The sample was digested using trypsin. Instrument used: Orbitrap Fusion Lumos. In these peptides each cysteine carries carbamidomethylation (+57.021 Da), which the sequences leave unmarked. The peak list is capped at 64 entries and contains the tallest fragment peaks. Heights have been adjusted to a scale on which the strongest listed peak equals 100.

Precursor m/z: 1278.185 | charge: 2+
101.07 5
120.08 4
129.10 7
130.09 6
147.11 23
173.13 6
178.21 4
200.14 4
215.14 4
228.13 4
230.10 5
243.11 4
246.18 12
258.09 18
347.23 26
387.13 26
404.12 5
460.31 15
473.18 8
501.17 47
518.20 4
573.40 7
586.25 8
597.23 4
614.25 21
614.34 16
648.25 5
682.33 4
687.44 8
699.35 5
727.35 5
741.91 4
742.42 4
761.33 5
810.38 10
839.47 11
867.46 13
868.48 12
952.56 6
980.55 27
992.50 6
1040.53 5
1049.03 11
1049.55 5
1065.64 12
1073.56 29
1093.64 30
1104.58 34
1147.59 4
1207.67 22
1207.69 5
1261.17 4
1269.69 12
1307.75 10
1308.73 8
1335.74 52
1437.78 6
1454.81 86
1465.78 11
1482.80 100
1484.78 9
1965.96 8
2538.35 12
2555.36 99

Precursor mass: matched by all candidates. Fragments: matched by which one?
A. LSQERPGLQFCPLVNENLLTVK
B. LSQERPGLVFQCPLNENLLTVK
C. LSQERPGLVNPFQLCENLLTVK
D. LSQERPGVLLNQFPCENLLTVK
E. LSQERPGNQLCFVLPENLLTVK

Best fit: D
For the b and y ions, the match counts are 7 for A, 8 for B, 8 for C, 14 for D and 7 for E.

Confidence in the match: 0.99
Identified fragments:
147.11 → y1
246.18 → y2
347.23 → y3
460.31 → y4
573.40 → y5
687.44 → y6
1073.56 → y9
867.46 → b8
980.55 → b9
1093.64 → b10
1207.67 → b11
1335.74 → b12
1482.80 → b13
741.91 → b13 2+
129.10 → y1-H2O
130.09 → y1-NH3
1465.78 → b13-NH3
1965.96 → b17-NH3
173.13 → a2
839.47 → a8
952.56 → a9
1065.64 → a10
1307.75 → a12
1454.81 → a13
2555.36 → precursor
200.14 → internal LN-CO
215.14 → internal LT
228.13 → internal LN
230.10 → internal PC-CO
243.11 → internal NQ
258.09 → internal PC
387.13 → internal PCE
404.12 → internal CEN
501.17 → internal PCEN
101.07 → Q immonium
120.08 → F immonium
742.42 → b13 2+ 13C